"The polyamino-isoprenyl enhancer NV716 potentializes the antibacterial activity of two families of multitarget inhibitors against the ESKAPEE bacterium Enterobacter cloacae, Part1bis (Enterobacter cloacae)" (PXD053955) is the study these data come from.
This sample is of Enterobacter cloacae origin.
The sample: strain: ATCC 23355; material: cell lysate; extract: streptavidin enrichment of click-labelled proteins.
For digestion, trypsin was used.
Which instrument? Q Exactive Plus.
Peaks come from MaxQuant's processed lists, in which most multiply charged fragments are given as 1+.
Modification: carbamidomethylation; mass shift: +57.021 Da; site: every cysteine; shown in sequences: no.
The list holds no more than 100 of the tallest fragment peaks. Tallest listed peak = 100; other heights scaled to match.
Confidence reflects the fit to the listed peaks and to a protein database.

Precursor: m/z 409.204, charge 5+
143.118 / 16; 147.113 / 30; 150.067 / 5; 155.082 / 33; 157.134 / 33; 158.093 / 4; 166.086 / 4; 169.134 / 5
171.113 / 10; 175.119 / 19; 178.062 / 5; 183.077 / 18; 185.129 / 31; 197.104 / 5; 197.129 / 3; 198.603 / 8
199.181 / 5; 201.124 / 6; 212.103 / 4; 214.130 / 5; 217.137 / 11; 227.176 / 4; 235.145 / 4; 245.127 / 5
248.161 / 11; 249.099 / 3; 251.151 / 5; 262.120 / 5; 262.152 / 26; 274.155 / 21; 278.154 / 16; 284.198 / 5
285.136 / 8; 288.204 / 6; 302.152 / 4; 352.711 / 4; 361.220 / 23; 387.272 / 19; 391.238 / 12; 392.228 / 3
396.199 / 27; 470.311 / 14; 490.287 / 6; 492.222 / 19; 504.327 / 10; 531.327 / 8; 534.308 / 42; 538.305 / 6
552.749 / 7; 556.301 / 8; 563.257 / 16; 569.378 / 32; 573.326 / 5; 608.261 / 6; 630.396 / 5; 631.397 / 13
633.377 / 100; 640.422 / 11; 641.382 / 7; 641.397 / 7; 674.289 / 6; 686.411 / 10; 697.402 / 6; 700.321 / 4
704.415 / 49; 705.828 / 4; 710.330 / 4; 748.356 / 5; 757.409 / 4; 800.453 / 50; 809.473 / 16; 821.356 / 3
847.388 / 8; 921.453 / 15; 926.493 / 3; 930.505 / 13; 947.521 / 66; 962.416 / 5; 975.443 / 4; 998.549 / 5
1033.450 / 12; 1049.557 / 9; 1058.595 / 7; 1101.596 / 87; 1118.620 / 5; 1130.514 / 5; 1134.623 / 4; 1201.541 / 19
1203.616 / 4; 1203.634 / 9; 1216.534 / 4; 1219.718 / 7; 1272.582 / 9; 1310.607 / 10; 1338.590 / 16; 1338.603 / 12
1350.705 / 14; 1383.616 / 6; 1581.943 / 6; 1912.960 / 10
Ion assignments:
* 147.113 = y1
* 278.154 = y2
* 391.238 = y3
* 504.327 = y4
* 641.382 = y5
* 809.473 = y7
* 1203.634 = y10
* 1350.705 = y11
* 1912.960 = y16
* 552.749 = b9^2
* 1049.557 = y9-17
* 183.077 = b2-18
* 396.199 = b4-18
* 198.603 = b4-18^2
* 674.289 = b6-18
* 821.356 = b7-18
* 608.261 = b10-18^2
* 1383.616 = b12-18
Putative peptide: EAGRYDFHQEPAHILMK (prob. 99%)
Mods: none
Elemental formula: C91H136N26O26S
Bond coverage: 10 of 16
Precursor neutral mass: 2040.984 Da